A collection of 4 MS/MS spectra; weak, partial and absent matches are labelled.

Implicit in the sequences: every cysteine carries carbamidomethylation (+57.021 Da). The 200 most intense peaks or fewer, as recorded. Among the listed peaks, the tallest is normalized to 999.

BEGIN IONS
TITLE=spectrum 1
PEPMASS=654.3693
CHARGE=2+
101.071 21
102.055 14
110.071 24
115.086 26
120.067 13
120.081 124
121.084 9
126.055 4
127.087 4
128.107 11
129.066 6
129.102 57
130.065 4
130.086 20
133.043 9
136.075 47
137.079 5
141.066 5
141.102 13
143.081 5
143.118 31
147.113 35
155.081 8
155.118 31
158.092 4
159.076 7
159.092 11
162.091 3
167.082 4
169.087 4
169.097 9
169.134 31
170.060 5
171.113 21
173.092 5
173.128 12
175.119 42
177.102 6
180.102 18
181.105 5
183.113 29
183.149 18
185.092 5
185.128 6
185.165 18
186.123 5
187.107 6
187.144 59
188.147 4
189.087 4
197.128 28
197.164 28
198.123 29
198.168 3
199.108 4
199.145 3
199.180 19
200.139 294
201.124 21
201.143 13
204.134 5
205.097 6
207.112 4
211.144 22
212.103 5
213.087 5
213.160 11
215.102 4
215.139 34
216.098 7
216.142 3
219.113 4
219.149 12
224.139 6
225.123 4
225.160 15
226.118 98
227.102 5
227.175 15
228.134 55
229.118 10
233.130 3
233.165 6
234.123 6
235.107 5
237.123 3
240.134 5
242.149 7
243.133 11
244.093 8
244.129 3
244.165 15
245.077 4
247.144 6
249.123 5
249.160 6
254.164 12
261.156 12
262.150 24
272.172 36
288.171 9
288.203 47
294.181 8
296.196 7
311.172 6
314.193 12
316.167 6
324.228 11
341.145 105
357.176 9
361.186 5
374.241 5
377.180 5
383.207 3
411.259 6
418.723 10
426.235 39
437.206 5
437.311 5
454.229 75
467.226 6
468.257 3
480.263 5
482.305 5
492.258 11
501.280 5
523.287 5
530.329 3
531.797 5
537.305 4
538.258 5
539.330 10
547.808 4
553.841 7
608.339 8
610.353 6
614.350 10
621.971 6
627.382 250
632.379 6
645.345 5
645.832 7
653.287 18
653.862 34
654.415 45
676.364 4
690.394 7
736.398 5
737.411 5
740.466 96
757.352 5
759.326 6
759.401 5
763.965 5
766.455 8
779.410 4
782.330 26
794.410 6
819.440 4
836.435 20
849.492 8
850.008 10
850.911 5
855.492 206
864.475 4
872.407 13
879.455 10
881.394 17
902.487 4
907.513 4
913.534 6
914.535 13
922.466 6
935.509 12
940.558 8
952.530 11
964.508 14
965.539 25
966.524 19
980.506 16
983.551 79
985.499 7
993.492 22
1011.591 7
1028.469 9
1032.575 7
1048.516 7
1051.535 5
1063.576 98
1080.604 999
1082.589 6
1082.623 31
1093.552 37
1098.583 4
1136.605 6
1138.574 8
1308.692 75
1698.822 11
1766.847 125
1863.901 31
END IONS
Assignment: NIPQDIPLELR
ID confidence: 0.98
Calculated monoisotopic mass: 1306.7245 Da
Precursor error: -0.3 ppm
Intensity explained: 57%
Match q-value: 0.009
Fragment assignments:
175.119 y1
288.203 y2
530.329 y4
627.382 y5
314.193 y5++
740.466 y6
855.492 y7
983.551 y8
1080.604 y9
228.134 b2
158.092 y1-NH3
610.353 y5-NH3
965.539 y8-H2O
966.524 y8-NH3
1063.576 y9-NH3
531.797 y9-H2O++
200.139 a2
183.149 int(IP-CO)
198.123 int(PQ-CO)
201.124 int(DI-CO)
211.144 int(IP)
215.139 int(LE-CO)
216.098 int(QD-CO)
225.123 int(LE-H2O)
226.118 int(PQ)
229.118 int(DI)
243.133 int(LE)
244.093 int(QD)
324.228 int(IPL)
341.145 int(PQD)
357.176 int(QDI)
454.229 int(IPQD)
101.071 Q immonium
102.055 E immonium
201.143 a2 iso1
216.142 int(LE-CO) iso1

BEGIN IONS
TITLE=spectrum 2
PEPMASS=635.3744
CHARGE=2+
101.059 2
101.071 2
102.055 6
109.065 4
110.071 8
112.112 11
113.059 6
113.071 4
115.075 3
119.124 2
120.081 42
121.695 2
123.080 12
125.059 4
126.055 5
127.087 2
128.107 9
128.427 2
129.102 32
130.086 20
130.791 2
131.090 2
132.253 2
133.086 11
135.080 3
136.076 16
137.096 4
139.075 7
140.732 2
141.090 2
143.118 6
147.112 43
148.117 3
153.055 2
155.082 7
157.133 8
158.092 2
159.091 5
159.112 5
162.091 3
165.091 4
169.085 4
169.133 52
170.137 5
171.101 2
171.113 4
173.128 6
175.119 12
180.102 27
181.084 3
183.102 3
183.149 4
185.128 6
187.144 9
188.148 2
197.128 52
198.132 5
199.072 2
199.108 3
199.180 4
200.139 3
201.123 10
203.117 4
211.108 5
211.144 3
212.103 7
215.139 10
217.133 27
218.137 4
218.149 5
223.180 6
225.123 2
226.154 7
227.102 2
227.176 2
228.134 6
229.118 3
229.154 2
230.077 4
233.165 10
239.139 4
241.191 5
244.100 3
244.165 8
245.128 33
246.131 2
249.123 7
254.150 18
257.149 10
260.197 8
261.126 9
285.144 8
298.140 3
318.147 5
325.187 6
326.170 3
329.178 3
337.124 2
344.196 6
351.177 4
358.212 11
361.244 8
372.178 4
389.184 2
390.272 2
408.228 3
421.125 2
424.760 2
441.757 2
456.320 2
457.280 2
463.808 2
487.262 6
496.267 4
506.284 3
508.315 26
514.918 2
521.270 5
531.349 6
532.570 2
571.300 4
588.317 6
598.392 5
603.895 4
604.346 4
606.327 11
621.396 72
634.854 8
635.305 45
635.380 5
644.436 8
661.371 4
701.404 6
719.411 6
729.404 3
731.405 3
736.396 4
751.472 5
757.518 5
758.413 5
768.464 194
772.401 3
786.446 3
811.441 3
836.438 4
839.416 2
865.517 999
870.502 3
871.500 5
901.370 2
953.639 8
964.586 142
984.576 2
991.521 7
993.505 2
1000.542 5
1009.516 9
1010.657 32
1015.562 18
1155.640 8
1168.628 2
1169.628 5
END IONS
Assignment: no peptide assigned

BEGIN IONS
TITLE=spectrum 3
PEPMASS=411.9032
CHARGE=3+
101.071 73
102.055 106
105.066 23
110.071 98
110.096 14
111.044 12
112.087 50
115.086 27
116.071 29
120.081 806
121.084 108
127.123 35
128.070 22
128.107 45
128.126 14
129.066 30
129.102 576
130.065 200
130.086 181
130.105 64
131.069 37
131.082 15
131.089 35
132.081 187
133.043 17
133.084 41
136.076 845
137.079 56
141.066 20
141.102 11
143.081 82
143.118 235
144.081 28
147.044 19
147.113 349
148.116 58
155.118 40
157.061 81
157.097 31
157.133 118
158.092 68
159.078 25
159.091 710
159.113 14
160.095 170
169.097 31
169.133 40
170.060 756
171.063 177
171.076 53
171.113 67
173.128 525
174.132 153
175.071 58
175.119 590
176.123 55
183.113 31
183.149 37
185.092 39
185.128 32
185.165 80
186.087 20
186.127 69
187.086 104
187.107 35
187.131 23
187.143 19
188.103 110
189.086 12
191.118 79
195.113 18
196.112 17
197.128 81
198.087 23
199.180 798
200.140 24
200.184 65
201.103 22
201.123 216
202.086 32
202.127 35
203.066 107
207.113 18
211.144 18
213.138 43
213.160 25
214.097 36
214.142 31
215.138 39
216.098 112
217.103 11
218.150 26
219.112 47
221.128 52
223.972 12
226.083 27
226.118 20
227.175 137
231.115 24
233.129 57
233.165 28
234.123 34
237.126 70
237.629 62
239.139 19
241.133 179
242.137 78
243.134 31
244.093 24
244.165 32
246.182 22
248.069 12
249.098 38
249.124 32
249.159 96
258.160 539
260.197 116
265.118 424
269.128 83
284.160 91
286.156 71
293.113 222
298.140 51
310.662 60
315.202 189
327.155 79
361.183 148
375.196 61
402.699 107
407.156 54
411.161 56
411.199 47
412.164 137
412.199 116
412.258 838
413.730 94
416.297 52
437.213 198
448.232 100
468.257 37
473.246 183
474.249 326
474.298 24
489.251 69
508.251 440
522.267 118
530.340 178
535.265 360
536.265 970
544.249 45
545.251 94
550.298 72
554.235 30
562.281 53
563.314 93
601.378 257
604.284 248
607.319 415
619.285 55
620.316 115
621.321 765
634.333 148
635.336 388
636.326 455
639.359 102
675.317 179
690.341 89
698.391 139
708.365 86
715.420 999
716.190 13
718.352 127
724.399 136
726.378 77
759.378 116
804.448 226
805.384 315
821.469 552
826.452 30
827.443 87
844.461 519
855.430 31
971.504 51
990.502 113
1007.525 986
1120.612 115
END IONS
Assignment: LIYENANLKR
ID confidence: 0.99
Calculated monoisotopic mass: 1232.6877 Da
Precursor error: +0.0 ppm
Intensity explained: 24%
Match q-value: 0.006
Fragment assignments:
175.119 y1
416.297 y3
530.340 y4
601.378 y5
715.420 y6
844.461 y7
1007.525 y8
1120.612 y9
227.175 b2
158.092 y1-NH3
200.140 y3-NH3++
698.391 y6-NH3
826.452 y7-H2O
827.443 y7-NH3
413.730 y7-H2O++
990.502 y8-NH3
199.180 a2
407.156 int(YEN)
102.055 E immonium
112.087 R-NH3 immonium
136.076 Y immonium
137.079 Y immonium iso1
176.123 y1 iso1
200.184 a2 iso1

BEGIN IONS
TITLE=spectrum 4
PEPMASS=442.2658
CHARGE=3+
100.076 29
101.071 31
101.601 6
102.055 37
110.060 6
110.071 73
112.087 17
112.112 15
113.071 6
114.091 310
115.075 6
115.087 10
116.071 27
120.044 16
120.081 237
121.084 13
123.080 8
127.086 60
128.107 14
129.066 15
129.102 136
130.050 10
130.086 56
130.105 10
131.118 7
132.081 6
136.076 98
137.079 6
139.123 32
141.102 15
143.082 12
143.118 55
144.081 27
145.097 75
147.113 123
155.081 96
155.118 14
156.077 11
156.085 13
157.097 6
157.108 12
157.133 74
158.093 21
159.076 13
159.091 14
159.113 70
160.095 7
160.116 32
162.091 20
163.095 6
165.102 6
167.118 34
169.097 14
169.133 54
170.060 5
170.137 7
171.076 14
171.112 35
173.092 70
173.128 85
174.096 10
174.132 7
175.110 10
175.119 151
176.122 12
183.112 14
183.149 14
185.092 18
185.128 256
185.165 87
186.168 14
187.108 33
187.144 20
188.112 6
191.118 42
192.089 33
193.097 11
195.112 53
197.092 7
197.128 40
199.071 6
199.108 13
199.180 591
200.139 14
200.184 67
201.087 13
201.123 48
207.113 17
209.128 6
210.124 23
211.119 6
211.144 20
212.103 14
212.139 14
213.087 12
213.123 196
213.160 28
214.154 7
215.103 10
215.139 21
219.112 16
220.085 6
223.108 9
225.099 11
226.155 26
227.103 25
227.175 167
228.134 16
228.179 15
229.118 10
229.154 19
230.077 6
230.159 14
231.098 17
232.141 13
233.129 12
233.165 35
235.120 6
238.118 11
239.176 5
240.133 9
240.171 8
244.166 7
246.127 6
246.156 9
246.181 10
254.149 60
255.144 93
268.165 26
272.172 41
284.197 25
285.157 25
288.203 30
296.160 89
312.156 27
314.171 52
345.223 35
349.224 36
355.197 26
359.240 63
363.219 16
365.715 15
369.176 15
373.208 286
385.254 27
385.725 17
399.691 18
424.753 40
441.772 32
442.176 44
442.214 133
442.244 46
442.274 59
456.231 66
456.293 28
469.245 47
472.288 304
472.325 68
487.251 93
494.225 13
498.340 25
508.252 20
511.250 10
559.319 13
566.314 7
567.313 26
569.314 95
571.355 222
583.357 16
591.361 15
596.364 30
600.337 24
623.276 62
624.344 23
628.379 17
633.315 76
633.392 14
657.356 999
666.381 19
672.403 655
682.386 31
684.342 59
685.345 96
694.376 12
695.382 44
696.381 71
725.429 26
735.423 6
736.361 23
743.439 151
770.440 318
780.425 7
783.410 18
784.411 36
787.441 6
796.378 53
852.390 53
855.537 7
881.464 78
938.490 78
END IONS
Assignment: no peptide assigned

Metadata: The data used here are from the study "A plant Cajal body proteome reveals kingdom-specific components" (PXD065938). The sample derives from Nicotiana benthamiana. Protease used: trypsin. The software merged each recognised isotope cluster into one peak at charge 1.